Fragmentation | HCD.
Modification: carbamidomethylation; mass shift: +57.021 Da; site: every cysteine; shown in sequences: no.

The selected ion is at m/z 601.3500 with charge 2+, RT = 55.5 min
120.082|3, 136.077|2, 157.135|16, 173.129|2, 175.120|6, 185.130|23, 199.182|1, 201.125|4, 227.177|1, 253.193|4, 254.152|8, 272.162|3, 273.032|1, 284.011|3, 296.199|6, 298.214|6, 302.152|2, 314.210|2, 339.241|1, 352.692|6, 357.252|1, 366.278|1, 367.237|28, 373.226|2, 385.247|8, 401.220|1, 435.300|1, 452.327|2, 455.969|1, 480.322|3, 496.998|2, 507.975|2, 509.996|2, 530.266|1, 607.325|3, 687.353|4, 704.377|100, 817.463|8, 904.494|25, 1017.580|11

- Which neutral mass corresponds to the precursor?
  (m/z − 1.00728) × 2 = 1200.685 Da.

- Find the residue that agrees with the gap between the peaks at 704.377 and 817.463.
  Taking the difference yields 113.086, in agreement with leucine or isoleucine (L/I), residue mass 113.084.

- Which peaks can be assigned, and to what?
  [(175.120, "y1"), (607.325, "y5"), (704.377, "y6"), (352.692, "y6²⁺"), (817.463, "y7"), (904.494, "y8"), (1017.580, "y9"), (185.130, "b2"), (298.214, "b3"), (385.247, "b4"), (687.353, "y6-NH3"), (367.237, "b4-H2O"), (480.322, "b5-H2O"), (157.135, "a2"), (357.252, "a4"), (173.129, "internal-LS-CO"), (199.182, "internal-LL-CO"), (201.125, "internal-LS"), (227.177, "internal-LL"), (296.199, "internal-LLS-H2O"), (302.152, "internal-PGF"), (314.210, "internal-LLS"), (401.220, "internal-PGFV"), (530.266, "internal-PGFVE"), (120.082, "imm F")]

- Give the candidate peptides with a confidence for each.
  ALLSIPGFVER 0.90

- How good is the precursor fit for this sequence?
  Compared with the calculated m/z (601.3506), the error amounts to -1.0 ppm.

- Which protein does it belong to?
  Short transient receptor potential channel 4-associated protein (TRPC4AP, Q8TEL6), residues 290 to 300.

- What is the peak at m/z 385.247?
  mz=385.247; ion=b4; description=the first 4 residues (ALLS), charge 1+

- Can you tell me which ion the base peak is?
  Ion y6 is the peak at m/z 704.377: the last 6 residues (PGFVER), charge 1+.